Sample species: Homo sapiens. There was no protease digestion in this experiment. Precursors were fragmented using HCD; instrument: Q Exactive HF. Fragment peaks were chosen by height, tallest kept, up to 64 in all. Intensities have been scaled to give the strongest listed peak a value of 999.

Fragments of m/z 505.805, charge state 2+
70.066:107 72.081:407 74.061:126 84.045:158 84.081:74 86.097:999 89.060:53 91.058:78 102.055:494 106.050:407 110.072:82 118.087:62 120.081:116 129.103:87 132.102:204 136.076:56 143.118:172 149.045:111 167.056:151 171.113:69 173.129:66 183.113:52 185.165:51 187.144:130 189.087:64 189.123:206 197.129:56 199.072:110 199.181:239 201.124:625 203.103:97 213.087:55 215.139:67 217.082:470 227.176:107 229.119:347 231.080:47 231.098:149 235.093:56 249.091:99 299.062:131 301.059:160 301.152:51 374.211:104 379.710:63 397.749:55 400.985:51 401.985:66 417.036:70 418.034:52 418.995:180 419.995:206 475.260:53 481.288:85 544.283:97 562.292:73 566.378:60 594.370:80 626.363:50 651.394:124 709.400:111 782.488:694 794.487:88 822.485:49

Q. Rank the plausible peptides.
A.
  VEPRINIGL | 95%

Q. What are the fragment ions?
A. immonium P 70.07, immonium V 72.08, immonium E-H2O 84.05, immonium L/I 86.10, immonium E 102.06, y1 132.10, y2-H2O 171.11, y2 189.12, a2 201.12, b2 229.12, int(PRIN) 481.29, int(PRINI) 594.37, int(PRINIG) 651.39, b6 709.40, y7 782.49, a7 794.49, b7 822.49

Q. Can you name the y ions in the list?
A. y1, y2 and y7.

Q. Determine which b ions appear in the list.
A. b2, b6 and b7.